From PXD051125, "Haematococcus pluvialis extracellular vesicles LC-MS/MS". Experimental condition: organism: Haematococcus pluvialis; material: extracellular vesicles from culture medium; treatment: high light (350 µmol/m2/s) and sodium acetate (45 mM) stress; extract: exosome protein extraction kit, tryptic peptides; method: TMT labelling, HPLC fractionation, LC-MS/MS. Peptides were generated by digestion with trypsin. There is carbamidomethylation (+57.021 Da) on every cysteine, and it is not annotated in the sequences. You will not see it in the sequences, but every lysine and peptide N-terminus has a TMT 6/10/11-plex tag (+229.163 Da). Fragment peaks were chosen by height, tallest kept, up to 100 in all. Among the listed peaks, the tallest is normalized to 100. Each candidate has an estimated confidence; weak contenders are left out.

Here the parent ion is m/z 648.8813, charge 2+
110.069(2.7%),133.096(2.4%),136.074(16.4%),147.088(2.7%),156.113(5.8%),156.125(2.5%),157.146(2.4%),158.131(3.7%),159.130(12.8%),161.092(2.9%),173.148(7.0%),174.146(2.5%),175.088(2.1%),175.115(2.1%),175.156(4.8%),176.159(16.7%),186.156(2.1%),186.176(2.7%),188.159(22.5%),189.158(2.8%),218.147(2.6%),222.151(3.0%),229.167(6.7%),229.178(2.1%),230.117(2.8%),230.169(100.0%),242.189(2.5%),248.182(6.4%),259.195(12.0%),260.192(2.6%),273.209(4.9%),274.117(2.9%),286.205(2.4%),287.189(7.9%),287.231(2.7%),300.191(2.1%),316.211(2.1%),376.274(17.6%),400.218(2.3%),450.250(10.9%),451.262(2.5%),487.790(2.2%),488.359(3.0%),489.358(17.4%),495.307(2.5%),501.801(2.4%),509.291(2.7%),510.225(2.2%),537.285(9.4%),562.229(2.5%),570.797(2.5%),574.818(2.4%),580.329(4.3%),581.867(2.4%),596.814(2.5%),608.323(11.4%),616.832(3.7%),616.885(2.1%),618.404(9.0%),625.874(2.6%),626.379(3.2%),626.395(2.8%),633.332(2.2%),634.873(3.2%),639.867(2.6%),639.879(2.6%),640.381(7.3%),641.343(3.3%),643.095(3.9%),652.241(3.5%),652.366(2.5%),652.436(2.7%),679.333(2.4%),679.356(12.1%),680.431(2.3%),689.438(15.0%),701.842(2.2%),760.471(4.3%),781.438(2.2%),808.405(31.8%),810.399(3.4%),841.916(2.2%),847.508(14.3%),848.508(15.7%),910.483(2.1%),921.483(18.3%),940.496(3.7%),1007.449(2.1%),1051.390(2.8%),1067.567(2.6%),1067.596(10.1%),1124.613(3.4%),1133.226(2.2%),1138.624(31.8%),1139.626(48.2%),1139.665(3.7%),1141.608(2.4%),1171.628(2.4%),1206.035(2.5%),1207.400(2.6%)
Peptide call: GYSAAELK [99%]
Modifications: only the fixed ones
Molecular formula: C53[13C]8H99N11[15N]2O17
Monoisotopic mass: 1295.7491 Da
Precursor error: -0.8 ppm
Cleavages seen: 7 of 7
Observed mass: 1295.748 Da
Identified fragments: intact tag = 230.169; b6 = 808.405; b7 = 921.483; y1 = 376.274; y2 = 489.358; imm. Y = 136.074; y4 = 689.438; y6 = 847.508; b5 = 679.356; a1 = 259.195; b4 = 608.323; b2 = 450.250; b3 = 537.285; y3 = 618.404; b1 = 287.189; a4 = 580.329; y5 = 760.471; a3 = 509.291; p-H2O^2+ = 639.879